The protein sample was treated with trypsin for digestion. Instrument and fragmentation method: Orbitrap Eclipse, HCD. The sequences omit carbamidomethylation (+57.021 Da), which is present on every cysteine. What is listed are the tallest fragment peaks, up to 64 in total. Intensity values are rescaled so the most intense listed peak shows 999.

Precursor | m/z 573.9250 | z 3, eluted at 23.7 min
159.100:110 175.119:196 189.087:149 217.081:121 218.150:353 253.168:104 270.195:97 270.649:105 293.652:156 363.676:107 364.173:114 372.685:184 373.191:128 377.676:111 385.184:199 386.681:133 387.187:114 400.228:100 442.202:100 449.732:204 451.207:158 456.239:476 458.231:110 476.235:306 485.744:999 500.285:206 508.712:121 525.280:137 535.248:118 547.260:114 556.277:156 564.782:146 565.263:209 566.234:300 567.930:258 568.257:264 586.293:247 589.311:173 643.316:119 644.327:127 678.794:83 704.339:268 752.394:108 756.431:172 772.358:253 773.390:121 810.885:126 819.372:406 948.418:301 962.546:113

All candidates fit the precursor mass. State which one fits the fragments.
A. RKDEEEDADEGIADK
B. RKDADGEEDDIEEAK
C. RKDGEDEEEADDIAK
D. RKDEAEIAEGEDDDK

Result: B, RKDADGEEDDIEEAK. Matching b and y ions: 1 for A, 15 for B, 4 for C and 2 for D.

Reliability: high
Fragment annotation:
y2	218.15
b5++	293.65
b7-H2O++	377.68
b7++	386.68
b3	400.23
b8-H2O++	442.20
b8++	451.21
y4-H2O	458.23
y4	476.24
b9++	508.71
b10++	566.23
parent-H2O+++	567.93
parent-NH3+++	568.26
b5	586.29
y5	589.31
b6	643.32
y6	704.34
b7	772.36
y7	819.37
y8	948.42